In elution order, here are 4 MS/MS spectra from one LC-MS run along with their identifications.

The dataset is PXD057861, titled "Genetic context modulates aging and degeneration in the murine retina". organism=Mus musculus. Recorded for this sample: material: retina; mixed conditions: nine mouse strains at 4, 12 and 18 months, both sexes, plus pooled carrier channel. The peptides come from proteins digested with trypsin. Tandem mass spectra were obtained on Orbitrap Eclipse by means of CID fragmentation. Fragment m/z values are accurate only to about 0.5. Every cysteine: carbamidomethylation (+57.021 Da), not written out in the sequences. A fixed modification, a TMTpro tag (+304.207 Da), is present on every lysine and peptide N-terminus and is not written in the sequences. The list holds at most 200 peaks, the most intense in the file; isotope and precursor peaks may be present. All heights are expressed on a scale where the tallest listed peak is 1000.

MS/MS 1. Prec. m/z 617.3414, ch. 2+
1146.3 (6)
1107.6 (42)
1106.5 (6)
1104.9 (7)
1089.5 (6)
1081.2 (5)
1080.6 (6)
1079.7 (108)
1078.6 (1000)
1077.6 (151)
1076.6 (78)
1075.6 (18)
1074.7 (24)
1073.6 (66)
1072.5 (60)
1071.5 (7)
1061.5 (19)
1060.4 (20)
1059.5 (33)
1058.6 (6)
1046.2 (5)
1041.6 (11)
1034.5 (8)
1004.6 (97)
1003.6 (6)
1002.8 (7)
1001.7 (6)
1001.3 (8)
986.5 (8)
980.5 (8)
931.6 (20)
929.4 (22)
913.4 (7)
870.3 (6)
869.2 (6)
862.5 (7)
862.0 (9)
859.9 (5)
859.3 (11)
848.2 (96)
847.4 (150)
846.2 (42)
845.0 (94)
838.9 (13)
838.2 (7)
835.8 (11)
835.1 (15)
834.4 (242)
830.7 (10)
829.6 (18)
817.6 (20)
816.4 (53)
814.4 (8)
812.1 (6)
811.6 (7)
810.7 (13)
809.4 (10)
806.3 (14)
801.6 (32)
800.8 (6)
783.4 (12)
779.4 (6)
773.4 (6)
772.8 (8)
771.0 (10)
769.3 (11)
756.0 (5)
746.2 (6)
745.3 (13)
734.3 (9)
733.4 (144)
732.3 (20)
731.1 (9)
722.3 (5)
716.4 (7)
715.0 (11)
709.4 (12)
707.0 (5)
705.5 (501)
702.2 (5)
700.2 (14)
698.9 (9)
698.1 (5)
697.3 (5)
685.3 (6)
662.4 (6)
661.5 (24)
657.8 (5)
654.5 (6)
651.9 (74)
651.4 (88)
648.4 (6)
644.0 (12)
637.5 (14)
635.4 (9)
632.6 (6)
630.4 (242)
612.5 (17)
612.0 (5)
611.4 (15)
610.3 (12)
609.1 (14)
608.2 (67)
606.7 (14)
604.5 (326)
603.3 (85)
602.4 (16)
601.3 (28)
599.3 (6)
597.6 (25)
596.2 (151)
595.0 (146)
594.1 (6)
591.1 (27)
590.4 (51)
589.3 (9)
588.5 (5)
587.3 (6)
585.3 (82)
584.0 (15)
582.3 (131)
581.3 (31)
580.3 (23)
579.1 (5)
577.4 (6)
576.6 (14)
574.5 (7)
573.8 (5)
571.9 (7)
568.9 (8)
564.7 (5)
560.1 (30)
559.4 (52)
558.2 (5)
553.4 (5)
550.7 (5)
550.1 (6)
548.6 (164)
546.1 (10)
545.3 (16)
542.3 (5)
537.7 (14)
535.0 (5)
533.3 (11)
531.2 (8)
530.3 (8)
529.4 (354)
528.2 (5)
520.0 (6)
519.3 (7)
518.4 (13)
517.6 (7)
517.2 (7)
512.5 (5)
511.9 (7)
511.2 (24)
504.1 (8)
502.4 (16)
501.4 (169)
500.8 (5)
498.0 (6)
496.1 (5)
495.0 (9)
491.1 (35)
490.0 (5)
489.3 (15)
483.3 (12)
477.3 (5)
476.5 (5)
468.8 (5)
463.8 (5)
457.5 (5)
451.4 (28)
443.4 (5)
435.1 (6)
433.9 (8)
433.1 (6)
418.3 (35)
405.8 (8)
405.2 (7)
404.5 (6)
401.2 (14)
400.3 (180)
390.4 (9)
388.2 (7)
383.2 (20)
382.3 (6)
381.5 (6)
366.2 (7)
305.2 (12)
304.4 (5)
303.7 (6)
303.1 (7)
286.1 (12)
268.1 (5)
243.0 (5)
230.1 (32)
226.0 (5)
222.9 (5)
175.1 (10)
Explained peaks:
- b_3, 604.5
- y_5, 630.4
- y_4, 501.4
- b_4, 733.4
- y_7, 816.4
- b_1, 418.3
- b_7, 1059.5
- y_7 isotope, 817.6
- b_6, 931.6
- b_7 isotope, 1060.4
- y_4 isotope, 502.4
- b_4 isotope, 734.3
Sequence: LADEPTQR
Chance of being right: 0.95
Mods: only the fixed ones; Formula: C46[13C]7H89N13[15N]2O18

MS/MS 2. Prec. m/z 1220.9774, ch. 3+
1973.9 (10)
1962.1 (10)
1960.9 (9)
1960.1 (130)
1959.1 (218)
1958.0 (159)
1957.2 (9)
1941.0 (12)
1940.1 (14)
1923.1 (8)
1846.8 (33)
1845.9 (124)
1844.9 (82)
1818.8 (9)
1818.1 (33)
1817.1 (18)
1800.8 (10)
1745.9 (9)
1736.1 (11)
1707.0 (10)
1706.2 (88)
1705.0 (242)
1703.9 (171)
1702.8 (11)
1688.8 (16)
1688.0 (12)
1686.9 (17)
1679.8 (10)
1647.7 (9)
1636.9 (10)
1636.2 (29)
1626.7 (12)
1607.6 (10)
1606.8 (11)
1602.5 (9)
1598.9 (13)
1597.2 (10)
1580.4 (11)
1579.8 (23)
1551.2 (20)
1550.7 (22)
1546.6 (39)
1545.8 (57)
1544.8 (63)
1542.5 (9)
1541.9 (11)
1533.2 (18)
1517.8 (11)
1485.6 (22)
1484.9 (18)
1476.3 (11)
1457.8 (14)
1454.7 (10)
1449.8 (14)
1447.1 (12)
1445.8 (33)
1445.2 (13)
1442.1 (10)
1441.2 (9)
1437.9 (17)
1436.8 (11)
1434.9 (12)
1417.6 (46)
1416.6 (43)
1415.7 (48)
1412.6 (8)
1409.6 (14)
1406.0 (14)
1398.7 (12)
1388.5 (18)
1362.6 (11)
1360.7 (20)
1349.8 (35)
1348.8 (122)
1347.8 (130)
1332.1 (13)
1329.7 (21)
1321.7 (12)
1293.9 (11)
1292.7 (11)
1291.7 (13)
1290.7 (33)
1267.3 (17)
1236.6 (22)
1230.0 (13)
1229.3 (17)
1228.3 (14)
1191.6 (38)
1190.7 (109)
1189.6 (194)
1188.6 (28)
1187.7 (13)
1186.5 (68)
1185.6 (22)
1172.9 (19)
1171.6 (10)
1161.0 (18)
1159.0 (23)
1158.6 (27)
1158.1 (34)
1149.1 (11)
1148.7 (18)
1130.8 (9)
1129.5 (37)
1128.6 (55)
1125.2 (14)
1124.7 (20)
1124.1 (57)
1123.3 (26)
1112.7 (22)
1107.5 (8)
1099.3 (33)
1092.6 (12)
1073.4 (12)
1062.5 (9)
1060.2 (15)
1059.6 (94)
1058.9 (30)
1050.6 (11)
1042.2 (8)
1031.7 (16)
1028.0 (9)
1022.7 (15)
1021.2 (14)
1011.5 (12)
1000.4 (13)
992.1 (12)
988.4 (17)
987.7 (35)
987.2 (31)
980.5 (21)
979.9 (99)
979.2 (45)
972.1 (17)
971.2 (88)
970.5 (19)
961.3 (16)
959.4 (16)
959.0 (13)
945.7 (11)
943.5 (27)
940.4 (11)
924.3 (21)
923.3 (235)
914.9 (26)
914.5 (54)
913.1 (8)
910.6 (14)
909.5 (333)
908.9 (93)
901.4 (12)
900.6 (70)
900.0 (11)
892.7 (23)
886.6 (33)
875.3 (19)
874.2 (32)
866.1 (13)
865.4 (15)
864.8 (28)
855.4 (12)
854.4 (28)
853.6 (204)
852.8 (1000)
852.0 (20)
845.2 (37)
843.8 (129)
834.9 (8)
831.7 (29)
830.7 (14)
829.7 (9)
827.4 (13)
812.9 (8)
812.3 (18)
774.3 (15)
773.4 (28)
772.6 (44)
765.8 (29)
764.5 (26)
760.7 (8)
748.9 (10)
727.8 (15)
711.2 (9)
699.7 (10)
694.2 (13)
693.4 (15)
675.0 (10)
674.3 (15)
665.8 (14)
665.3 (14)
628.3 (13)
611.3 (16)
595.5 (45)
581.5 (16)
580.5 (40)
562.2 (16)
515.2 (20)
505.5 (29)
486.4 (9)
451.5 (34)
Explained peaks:
- y_13²⁺, 852.8
- b_17²⁺, 923.3
- b_18 isotope, 1959.1
- y_8, 1189.6
- y_13, 1703.9
- b_18, 1958.0
- y_10, 1347.8
- y_10 isotope, 1348.8
- y_8 isotope, 1190.7
- b_18²⁺, 979.9
- y_14²⁺, 908.9
- b_17, 1844.9
- b_13, 1544.8
- b_13 isotope, 1545.8
- b_10, 1128.6
- b_12, 1415.7
- y_8²⁺, 595.5
- b_5, 772.6
- b_10 isotope, 1129.5
- y_9, 1290.7
- b_7, 886.6
- y_16²⁺, 987.2
- y_18²⁺, 1058.9
- b_5 isotope, 773.4
- b_8, 943.5
- y_4, 764.5
- b_23²⁺, 1236.6
- y_10-H2O, 1329.7
- y_9 isotope, 1291.7
Sequence: SLGPLGGGGQTWEGSGVLPCVGTPAEQALEK
Chance of being right: 0.99
Mods: only the fixed ones; Formula: C148[13C]14H260N38[15N]4O51S

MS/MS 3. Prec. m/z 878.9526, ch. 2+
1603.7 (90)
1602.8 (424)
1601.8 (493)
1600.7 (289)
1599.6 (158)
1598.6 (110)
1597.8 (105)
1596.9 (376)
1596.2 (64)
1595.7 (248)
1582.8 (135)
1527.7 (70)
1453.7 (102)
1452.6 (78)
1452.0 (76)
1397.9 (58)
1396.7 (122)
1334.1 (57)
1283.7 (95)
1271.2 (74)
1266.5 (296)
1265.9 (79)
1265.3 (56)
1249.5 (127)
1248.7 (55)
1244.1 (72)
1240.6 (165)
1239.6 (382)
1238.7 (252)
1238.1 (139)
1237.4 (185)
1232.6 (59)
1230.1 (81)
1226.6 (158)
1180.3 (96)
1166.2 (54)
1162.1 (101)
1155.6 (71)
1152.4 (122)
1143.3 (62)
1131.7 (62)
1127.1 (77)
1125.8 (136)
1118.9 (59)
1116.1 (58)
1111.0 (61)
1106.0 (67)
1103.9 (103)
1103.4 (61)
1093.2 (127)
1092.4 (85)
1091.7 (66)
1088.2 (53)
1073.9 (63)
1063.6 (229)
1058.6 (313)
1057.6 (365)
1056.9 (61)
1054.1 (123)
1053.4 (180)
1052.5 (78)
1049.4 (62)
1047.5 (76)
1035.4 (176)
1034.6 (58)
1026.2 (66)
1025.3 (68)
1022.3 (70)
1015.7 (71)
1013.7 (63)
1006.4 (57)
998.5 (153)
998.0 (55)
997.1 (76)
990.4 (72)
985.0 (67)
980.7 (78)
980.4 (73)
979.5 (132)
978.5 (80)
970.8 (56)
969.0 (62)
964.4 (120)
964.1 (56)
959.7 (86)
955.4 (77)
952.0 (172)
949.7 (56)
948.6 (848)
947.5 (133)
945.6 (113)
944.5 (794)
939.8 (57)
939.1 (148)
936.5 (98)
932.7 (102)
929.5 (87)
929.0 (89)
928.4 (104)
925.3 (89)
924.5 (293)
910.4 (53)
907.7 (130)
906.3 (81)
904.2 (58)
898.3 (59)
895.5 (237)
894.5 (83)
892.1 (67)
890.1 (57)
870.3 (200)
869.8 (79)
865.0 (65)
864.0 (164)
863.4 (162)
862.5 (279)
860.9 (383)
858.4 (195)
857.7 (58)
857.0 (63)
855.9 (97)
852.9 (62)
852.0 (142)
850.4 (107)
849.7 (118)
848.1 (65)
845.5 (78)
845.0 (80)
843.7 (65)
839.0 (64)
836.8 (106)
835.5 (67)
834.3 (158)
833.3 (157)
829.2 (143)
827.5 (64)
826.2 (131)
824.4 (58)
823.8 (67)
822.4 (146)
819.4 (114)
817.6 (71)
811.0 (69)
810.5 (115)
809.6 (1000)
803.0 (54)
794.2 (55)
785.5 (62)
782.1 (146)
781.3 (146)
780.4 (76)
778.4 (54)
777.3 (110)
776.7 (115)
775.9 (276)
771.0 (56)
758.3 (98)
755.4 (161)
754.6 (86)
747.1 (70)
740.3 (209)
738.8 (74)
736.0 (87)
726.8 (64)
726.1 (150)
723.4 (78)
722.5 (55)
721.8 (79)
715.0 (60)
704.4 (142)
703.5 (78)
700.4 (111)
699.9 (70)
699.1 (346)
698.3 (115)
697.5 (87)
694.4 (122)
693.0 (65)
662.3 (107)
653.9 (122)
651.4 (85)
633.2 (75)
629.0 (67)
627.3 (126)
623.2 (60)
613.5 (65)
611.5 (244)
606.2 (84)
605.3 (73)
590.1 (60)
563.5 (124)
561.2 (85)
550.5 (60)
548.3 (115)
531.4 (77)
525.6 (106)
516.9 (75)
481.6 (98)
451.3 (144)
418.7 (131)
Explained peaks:
- y_6, 809.6
- b_5, 948.6
- y_7, 924.5
- y_8, 1053.4
- b_3, 704.4
- b_10, 1582.8
- y_6 isotope, 810.5
- b_8, 1283.7
- y_4, 561.2
- b_2, 605.3
- b_5 isotope, 949.7
- y_10-H2O, 1248.7
Sequence: WNVEDTFSWLR
Chance of being right: 0.98
Mods: only the fixed ones; Formula: C76[13C]7H118N18[15N]2O22

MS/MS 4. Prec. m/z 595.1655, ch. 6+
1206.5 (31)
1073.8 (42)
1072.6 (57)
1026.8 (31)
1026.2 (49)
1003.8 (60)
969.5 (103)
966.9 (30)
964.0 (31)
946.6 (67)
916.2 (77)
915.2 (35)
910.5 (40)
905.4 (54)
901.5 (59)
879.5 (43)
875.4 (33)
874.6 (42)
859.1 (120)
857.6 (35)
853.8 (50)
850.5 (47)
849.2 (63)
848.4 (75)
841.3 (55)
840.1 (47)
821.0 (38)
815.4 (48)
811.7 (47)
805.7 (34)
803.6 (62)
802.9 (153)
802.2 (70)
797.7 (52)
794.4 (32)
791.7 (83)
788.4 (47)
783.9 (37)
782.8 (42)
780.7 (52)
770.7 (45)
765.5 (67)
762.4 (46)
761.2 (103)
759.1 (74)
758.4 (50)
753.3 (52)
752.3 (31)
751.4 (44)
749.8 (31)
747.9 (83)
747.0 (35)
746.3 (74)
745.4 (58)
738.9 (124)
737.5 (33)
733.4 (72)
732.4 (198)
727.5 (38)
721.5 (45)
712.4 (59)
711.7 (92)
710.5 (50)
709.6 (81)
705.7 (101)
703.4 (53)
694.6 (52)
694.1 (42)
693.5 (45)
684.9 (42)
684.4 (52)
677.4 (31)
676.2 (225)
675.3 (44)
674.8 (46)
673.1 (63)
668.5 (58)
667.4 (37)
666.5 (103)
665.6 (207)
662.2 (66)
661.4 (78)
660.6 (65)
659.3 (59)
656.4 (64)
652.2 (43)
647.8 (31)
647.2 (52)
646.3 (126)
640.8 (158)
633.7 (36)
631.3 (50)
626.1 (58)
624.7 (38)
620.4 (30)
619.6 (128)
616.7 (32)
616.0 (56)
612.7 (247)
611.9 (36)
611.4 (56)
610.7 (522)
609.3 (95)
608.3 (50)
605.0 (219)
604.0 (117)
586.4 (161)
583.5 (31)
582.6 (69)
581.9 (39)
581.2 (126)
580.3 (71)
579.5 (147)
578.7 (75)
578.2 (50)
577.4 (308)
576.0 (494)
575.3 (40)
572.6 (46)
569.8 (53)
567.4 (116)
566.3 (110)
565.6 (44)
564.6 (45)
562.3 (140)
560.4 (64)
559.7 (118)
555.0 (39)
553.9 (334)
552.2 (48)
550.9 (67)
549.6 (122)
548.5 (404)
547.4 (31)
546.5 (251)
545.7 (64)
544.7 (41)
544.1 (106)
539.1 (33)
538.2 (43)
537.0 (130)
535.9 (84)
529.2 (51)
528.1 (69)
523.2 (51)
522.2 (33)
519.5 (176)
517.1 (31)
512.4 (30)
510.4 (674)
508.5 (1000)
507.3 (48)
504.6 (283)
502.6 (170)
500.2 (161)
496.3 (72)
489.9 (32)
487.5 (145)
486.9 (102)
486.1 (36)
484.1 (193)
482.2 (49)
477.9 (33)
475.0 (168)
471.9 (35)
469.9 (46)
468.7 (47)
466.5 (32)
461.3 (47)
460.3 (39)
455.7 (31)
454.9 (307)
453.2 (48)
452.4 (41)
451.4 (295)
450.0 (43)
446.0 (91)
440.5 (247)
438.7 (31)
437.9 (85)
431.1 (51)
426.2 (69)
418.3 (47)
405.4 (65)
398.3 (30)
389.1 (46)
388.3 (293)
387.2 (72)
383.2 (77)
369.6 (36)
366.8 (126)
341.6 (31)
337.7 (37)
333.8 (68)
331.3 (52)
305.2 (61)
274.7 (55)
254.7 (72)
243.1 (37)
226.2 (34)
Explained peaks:
- y_2, 508.5
- b_8²⁺, 576.0
- y_9²⁺, 553.9
- y_7²⁺, 454.9
- y_1, 451.4
- y_8²⁺, 504.6
- b_2, 546.5
- b_4, 732.4
- y_3, 579.5
- y_3-NH3, 562.3
- b_15²⁺, 969.5
- b_4 isotope, 733.4
- y_3 isotope, 580.3
- y_1 isotope, 452.4
- b_2 isotope, 547.4
Sequence: LQDAFSALGQSCLLELPQIAVVGGQSAGK
Chance of being right: 0.99
Mods: only the fixed ones; Formula: C145[13C]14H263N37[15N]4O48S